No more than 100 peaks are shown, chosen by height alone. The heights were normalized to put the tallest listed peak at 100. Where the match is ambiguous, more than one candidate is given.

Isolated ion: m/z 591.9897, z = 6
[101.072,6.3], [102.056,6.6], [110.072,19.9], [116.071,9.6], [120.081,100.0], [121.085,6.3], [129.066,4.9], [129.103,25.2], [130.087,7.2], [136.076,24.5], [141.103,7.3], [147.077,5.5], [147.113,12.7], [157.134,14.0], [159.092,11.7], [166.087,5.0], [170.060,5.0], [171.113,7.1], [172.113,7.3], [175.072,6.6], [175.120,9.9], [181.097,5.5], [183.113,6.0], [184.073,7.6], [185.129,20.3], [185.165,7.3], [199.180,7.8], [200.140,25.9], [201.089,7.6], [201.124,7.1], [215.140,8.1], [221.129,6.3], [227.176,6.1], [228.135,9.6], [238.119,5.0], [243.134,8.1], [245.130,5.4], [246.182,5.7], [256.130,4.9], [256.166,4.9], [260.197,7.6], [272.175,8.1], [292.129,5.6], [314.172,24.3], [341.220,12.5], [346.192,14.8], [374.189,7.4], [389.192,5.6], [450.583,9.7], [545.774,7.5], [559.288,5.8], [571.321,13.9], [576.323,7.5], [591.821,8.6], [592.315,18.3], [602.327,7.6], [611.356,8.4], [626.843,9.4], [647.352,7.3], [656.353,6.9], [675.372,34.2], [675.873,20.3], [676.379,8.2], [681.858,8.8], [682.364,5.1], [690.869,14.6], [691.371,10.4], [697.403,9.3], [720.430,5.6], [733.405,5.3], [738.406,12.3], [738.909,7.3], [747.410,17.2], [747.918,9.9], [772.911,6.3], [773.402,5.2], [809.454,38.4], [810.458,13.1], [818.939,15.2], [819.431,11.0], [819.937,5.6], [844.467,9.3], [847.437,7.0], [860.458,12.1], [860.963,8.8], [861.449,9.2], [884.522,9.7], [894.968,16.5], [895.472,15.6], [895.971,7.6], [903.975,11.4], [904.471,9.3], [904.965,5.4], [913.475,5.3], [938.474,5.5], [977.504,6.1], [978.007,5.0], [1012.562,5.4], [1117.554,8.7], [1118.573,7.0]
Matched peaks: 147.11 is y_1; 260.20 is y_2; 697.40 is y_6; 844.47 is y_7; 576.32 is y_10^2+; 626.84 is y_11^2+; 675.37 is y_12^2+; 450.58 is y_12^3+; 175.07 is b_2; 602.33 is b_6; 647.35 is b_13^2+; 690.87 is b_14^2+; 747.41 is b_15^2+; 818.94 is b_16^2+; 733.41 is b_21^3+; 129.10 is y_1-18; 130.09 is y_1-17; 681.86 is b_14-18^2+; 738.41 is b_15-18^2+; 860.46 is b_17-18^2+; 903.98 is b_18-18^2+; 977.50 is b_19-18^2+; 147.08 is a_2; 238.12 is internal PTG-18; 256.13 is internal PTG; 101.07 is imm(Q); 110.07 is imm(H); 120.08 is imm(F); 121.09 is imm(F) 13C; 675.87 is y_12^2+ 13C; 676.38 is y_12^2+ 13C2; 682.36 is b_14-18^2+ 13C; 691.37 is b_14^2+ 13C; 738.91 is b_15-18^2+ 13C; 747.92 is b_15^2+ 13C; 860.96 is b_17-18^2+ 13C; 904.47 is b_18-18^2+ 13C; 904.97 is b_18-18^2+ 13C2; 978.01 is b_19-18^2+ 13C
Match: SSASLRPLTVSHGSLE[+14.0157]TSFLIPTGLHFHATQLK - 0.90
Elemental formula: C160H256N44O47
Calculated mass: 3545.8995 Da
Error: -1.4 ppm
Backbone bonds with an ion: 13 of 32
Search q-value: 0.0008
Residues the ladder does not order: A3-R6, P7-G13, T17-I21, G24-H26, H28-Q31

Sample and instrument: Species: Neurospora crassa. Conditions of this sample: strain: FGSC 2489; genotype: wild type; medium: Vogel's salts, pre-grown on 2% sucrose; treatment: cellobiose; dose: 0.5%; time: 2 minute. For digestion, trypsin was used. The spectra were recorded on Q Exactive.